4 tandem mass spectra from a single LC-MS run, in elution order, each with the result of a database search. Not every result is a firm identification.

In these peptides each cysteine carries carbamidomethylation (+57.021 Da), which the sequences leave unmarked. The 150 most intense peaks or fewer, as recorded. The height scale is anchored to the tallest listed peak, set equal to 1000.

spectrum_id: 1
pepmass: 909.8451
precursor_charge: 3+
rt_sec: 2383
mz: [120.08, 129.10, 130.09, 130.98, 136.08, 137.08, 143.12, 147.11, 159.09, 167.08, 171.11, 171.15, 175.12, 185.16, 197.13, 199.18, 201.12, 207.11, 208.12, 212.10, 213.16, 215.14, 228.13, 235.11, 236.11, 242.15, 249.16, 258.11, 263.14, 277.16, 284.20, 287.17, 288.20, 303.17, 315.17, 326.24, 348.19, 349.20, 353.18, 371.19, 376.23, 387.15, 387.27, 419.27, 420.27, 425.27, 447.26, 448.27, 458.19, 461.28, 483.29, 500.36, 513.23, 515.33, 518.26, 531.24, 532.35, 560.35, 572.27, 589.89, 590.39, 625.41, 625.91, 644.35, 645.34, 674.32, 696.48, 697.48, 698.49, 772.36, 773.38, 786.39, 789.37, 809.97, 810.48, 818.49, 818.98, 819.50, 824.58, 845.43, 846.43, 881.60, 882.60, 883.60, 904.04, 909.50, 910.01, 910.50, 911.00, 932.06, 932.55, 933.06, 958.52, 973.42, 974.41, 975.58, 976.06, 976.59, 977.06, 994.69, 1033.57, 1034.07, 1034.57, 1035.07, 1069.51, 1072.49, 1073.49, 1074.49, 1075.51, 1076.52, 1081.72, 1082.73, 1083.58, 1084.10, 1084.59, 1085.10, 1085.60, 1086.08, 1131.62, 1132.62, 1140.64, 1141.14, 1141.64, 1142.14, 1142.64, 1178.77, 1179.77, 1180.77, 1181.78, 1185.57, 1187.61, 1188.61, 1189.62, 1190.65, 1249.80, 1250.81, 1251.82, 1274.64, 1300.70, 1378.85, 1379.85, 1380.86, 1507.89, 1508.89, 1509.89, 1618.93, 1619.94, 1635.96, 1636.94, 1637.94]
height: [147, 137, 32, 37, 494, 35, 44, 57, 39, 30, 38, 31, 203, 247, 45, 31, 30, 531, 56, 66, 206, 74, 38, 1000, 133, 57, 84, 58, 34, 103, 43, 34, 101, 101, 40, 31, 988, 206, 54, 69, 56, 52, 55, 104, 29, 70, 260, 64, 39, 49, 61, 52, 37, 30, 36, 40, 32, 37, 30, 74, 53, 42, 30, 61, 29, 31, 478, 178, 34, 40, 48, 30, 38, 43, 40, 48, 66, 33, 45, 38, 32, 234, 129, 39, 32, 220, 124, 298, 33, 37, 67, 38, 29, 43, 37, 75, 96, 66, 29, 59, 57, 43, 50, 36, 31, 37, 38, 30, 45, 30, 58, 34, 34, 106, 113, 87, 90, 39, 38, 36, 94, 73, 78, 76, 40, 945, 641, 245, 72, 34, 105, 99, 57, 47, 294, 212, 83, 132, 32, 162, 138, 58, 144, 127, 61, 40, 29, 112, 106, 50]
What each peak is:
| m/z | ion |
|---|---|
| 175.12 | y1 |
| 288.20 | y2 |
| 387.27 | y3 |
| 500.36 | y4 |
| 696.48 | y6 |
| 824.58 | y7 |
| 881.60 | y8 |
| 1081.72 | y10 |
| 1178.77 | y11 |
| 589.89 | y11^2+ |
| 1249.80 | y12 |
| 625.41 | y12^2+ |
| 1378.85 | y13 |
| 1507.89 | y14 |
| 1635.96 | y15 |
| 235.11 | b2 |
| 348.19 | b3 |
| 447.26 | b4 |
| 560.35 | b5 |
| 532.35 | y10-18^2+ |
| 1618.93 | y15-17 |
| 809.97 | y15-17^2+ |
| 1131.62 | y22-17^2+ |
| 207.11 | a2 |
| 419.27 | a4 |
| 143.12 | int. GI-28 |
| 171.11 | int. GI |
| 185.16 | int. LV-28 |
| 197.13 | int. PV |
| 201.12 | int. SL |
| 213.16 | int. LV |
| 215.14 | int. LT |
| 228.13 | int. GGI |
| 242.15 | int. IQ |
| 249.16 | int. YL-28 |
| 258.11 | int. QE |
| 277.16 | int. YL |
| 315.17 | int. SGGI |
| 326.24 | int. LVL |
| 353.18 | int. IQE-18 |
| 371.19 | int. IQE |
| 376.23 | int. YLV |
| 458.19 | int. QEEA |
| 483.29 | int. PSLGK |
| 136.08 | imm. Y |
| 137.08 | imm. Y iso1 |
| 208.12 | a2 iso1 |
| 236.11 | b2 iso1 |
| 349.20 | b3 iso1 |
| 420.27 | a4 iso1 |
| 448.27 | b4 iso1 |
| 590.39 | y11^2+ iso1 |
| 625.91 | y12^2+ iso1 |
| 697.48 | y6 iso1 |
| 698.49 | y6 iso2 |
| 882.60 | y8 iso1 |
| 883.60 | y8 iso2 |
| 1082.73 | y10 iso1 |
| 1179.77 | y11 iso1 |
| 1180.77 | y11 iso2 |
| 1181.78 | y11 iso3 |
| 1250.81 | y12 iso1 |
| 1251.82 | y12 iso2 |
| 1379.85 | y13 iso1 |
| 1380.86 | y13 iso2 |
| 1508.89 | y14 iso1 |
| 1509.89 | y14 iso2 |
| 1619.94 | y15-17 iso1 |
What it could be:
  AYLVLTDSGGIQEEAPSLGKPVLVLR picked at isotope +2 (confidence 0.65)
  AYLVLTDSGGIQ[Deamidated]EEAPSLGKPVLVLR picked at isotope +1 (confidence 0.30)

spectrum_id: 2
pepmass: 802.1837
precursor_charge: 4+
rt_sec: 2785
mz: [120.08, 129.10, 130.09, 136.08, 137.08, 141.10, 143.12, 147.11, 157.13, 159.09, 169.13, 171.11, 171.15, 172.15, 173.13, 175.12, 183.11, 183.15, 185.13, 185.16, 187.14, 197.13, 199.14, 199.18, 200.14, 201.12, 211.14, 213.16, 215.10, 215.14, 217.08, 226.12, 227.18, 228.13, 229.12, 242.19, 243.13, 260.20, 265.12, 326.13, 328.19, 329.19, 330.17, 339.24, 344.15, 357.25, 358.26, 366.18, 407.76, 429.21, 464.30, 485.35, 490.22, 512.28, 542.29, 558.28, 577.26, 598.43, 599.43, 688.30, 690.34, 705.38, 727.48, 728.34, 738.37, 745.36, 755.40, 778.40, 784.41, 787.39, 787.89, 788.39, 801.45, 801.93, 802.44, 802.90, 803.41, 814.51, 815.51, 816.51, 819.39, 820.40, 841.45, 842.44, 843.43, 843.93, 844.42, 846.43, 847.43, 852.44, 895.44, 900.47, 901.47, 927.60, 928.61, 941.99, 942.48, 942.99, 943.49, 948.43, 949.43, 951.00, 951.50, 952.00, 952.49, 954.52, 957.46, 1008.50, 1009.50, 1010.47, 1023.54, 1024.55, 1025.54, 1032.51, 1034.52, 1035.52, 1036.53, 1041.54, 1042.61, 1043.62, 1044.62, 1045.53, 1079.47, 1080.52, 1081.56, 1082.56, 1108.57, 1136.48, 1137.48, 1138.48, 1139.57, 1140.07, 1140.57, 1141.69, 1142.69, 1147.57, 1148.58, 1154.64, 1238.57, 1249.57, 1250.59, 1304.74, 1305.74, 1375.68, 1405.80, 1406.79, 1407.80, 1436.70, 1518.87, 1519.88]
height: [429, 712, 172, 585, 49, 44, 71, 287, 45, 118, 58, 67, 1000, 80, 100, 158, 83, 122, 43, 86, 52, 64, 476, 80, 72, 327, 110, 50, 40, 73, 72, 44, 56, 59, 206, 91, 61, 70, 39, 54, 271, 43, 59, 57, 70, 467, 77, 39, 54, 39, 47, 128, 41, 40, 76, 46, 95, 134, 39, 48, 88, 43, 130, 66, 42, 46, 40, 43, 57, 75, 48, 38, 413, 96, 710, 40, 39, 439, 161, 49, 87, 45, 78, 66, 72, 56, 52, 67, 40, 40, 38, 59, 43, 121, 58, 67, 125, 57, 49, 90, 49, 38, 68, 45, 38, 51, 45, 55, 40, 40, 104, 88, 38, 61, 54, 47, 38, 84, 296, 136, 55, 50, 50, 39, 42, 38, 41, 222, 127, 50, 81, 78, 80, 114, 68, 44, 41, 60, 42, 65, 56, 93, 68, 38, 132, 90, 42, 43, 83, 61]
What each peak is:
| m/z | ion |
|---|---|
| 147.11 | y1 |
| 260.20 | y2 |
| 357.25 | y3 |
| 485.35 | y4 |
| 598.43 | y5 |
| 727.48 | y6 |
| 814.51 | y7 |
| 407.76 | y7^2+ |
| 927.60 | y8 |
| 464.30 | y8^2+ |
| 1042.61 | y9 |
| 1141.69 | y10 |
| 1304.74 | y11 |
| 1405.80 | y12 |
| 1518.87 | y13 |
| 199.14 | b2 |
| 328.19 | b3 |
| 542.29 | b5 |
| 1045.53 | b9 |
| 1436.70 | b12 |
| 787.39 | b13^2+ |
| 900.47 | b15^2+ |
| 951.00 | b16^2+ |
| 1032.51 | b17^2+ |
| 1139.57 | b19^2+ |
| 129.10 | y1-18 |
| 130.09 | y1-17 |
| 242.19 | y2-18 |
| 784.41 | b7-18 |
| 941.99 | b16-18^2+ |
| 942.48 | b16-17^2+ |
| 171.15 | a2 |
| 801.93 | precursor^4+ |
| 173.13 | int. LS-28 |
| 183.11 | int. LS-18 |
| 183.15 | int. PL-28 |
| 187.14 | int. LT-28 |
| 197.13 | int. LT-18 |
| 199.18 | int. LL-28 |
| 201.12 | int. LS |
| 211.14 | int. PL |
| 215.10 | int. VD |
| 215.14 | int. LT |
| 217.08 | int. SE |
| 227.18 | int. LL |
| 229.12 | int. VE |
| 243.13 | int. EL |
| 265.12 | int. TY |
| 326.13 | int. EVD-18 |
| 330.17 | int. LSE |
| 344.15 | int. EVD |
| 366.18 | int. IDH |
| 136.08 | imm. Y |
| 137.08 | imm. Y iso1 |
| 172.15 | a2 iso1 |
| 329.19 | b3 iso1 |
| 358.26 | y3 iso1 |
| 599.43 | y5 iso1 |
| 787.89 | b13^2+ iso1 |
| 788.39 | b13^2+ iso2 |
| 815.51 | y7 iso1 |
| 816.51 | y7 iso2 |
| 942.99 | b16-17^2+ iso1 |
| 943.49 | b16-17^2+ iso2 |
| 951.50 | b16^2+ iso1 |
| 952.00 | b16^2+ iso2 |
| 952.49 | b16^2+ iso3 |
| 1043.62 | y9 iso1 |
| 1044.62 | y9 iso2 |
| 1140.07 | b19^2+ iso1 |
| 1140.57 | b19^2+ iso2 |
| 1142.69 | y10 iso1 |
| 1305.74 | y11 iso1 |
| 1406.79 | y12 iso1 |
| 1407.80 | y12 iso2 |
| 1519.88 | y13 iso1 |
What it could be:
  VVEVDIM[Oxidation]KDYIDHLLTYVDLSELKPLK picked at isotope +1 (confidence 0.99)

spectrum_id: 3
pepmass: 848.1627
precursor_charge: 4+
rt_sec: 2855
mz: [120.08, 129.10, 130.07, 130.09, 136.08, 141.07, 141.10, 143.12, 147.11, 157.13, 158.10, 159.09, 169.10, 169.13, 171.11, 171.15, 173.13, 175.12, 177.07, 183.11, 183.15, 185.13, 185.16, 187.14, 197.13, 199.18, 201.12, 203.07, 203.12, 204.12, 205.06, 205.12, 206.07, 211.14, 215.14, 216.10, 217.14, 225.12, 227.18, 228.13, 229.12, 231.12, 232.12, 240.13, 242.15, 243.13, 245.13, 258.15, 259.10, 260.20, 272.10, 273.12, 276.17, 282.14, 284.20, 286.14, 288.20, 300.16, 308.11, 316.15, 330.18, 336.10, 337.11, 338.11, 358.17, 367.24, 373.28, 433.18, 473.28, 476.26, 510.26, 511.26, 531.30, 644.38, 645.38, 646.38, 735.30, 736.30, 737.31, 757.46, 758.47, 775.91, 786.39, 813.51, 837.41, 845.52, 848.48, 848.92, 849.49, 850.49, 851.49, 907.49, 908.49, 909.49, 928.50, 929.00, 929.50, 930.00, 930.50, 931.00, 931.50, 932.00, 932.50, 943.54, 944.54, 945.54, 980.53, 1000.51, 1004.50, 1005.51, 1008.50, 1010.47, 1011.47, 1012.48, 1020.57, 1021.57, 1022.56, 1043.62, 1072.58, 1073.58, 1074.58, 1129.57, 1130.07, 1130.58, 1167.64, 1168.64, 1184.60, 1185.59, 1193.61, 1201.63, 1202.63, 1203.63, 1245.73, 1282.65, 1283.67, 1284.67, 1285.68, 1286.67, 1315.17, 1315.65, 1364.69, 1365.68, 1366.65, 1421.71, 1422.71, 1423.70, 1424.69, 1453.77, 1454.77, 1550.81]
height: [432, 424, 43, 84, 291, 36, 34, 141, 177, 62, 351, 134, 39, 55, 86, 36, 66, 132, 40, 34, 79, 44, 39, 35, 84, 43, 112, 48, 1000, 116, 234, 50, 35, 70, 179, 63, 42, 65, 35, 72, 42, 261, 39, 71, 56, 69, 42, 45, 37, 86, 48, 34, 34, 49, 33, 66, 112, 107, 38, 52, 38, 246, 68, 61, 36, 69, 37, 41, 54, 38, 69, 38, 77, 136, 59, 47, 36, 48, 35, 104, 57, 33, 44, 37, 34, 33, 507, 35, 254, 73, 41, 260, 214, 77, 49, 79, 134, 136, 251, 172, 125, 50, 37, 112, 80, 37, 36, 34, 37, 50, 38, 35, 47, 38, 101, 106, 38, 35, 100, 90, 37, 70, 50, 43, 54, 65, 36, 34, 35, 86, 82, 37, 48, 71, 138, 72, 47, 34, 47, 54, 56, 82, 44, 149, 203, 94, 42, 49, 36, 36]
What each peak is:
| m/z | ion |
|---|---|
| 175.12 | y1 |
| 288.20 | y2 |
| 531.30 | y4 |
| 644.38 | y5 |
| 757.46 | y6 |
| 943.54 | y7 |
| 1072.58 | y8 |
| 1201.63 | y9 |
| 1364.69 | y10 |
| 1421.71 | y11 |
| 231.12 | b2 |
| 433.18 | b4 |
| 1184.60 | y9-17 |
| 203.12 | a2 |
| 316.15 | int. SDI |
| 136.08 | imm. Y |
| 159.09 | imm. W |
| 204.12 | a2 iso1 |
| 232.12 | b2 iso1 |
| 645.38 | y5 iso1 |
| 646.38 | y5 iso2 |
| 758.47 | y6 iso1 |
| 944.54 | y7 iso1 |
| 1073.58 | y8 iso1 |
| 1074.58 | y8 iso2 |
| 1202.63 | y9 iso1 |
| 1203.63 | y9 iso2 |
| 1365.68 | y10 iso1 |
| 1422.71 | y11 iso1 |
What it could be:
  MVSDINTGWQHLEQAEKGYEEWLLNEIR picked at isotope +1 (confidence 0.70)
  MVSDINTGWQHLEQ[Deamidated]AEKGYEEWLLNEIR (confidence 0.15)
Protein's organism: Gallus gallus

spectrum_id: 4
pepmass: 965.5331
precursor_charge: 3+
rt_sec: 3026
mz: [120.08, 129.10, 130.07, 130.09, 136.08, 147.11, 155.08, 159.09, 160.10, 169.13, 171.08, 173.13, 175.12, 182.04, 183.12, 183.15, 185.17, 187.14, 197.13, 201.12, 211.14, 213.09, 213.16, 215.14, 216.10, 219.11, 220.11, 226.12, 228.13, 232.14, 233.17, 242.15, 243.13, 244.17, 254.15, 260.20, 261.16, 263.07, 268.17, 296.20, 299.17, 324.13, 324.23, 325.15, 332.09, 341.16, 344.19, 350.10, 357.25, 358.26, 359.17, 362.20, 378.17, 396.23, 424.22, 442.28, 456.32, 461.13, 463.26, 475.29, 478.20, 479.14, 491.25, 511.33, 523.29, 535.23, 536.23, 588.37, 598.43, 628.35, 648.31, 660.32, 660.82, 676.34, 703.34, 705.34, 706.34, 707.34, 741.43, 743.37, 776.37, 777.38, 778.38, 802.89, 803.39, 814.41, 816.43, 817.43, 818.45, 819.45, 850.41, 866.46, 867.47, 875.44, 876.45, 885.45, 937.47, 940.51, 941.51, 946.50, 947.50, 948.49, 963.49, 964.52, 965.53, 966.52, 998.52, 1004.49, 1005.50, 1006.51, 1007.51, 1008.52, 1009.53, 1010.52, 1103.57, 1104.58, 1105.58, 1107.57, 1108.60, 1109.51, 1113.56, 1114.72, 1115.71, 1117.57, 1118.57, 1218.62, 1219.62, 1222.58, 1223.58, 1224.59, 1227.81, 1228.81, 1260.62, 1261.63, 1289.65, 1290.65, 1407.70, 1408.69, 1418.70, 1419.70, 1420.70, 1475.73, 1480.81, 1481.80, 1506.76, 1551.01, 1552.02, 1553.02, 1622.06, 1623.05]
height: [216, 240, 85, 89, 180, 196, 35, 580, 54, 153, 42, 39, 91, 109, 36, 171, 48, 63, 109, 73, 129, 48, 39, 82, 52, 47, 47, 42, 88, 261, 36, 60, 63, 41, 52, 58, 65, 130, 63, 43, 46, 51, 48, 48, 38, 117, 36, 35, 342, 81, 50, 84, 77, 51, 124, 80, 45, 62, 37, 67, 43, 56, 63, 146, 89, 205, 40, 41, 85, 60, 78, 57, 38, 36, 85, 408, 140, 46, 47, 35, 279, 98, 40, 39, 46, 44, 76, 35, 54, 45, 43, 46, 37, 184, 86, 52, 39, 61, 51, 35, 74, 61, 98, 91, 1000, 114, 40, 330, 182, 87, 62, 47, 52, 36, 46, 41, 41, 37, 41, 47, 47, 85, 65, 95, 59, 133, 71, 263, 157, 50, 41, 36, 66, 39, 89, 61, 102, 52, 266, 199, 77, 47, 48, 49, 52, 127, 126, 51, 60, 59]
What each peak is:
| m/z | ion |
|---|---|
| 147.11 | y1 |
| 598.43 | y5 |
| 1114.72 | y10 |
| 1551.01 | y14 |
| 1622.06 | y15 |
| 263.07 | b2 |
| 350.10 | b3 |
| 479.14 | b4 |
| 129.10 | y1-18 |
| 130.09 | y1-17 |
| 332.09 | b3-18 |
| 461.13 | b4-18 |
| 120.08 | imm. F |
| 136.08 | imm. Y |
| 1115.71 | y10 iso1 |
| 1552.02 | y14 iso1 |
| 1553.02 | y14 iso2 |
| 1623.05 | y15 iso1 |
What it could be:
  DM[Oxidation]SEVYTTNTIAPLLLGQAFLPLLKK picked at isotope +2 (confidence 0.70)

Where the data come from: Protease used: trypsin. The peptide ions were fragmented by HCD; the mass spectrometer was Q Exactive HF.